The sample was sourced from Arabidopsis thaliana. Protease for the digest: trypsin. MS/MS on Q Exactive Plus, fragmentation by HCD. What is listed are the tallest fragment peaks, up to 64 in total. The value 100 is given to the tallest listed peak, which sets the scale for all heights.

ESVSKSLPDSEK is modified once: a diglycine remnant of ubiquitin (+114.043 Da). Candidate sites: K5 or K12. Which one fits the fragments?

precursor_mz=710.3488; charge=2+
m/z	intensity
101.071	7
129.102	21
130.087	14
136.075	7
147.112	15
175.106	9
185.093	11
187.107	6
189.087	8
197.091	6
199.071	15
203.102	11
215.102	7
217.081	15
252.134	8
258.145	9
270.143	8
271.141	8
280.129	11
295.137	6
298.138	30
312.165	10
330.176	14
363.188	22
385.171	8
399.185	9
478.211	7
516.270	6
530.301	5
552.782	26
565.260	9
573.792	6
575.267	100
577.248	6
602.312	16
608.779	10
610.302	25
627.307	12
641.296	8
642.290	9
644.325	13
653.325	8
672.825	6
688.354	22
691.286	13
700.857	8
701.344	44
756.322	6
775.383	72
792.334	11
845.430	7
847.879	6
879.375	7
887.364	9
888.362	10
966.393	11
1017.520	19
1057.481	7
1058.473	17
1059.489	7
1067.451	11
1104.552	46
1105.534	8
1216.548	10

The modified residue is K5: ESVSK(+114.04)SLPDSEK. Looking at y3 at 363.188, y5 at 575.267 and y7 at 775.383, the match is with K5, not with K12.

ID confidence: 0.99
Fragment assignments: 129.102 is y1-H2O, 130.087 is y1-NH3, 147.112 is y1, 187.107 is int(SV), 189.087 is a2, 199.071 is b2-H2O, 217.081 is b2, 258.145 is y2-H2O, 298.138 is b3-H2O, 312.165 is int(SK(+114.04)-H2O), 330.176 is int(SK(+114.04)), 363.188 is y3, 385.171 is b4-H2O, 478.211 is y4, 552.782 is y9 2+, 575.267 is y5, 602.312 is y10 2+, 627.307 is b5-H2O, 688.354 is y6, 701.344 is p-H2O 2+, 775.383 is y7, 845.430 is b7, 1017.520 is y8, 1104.552 is y9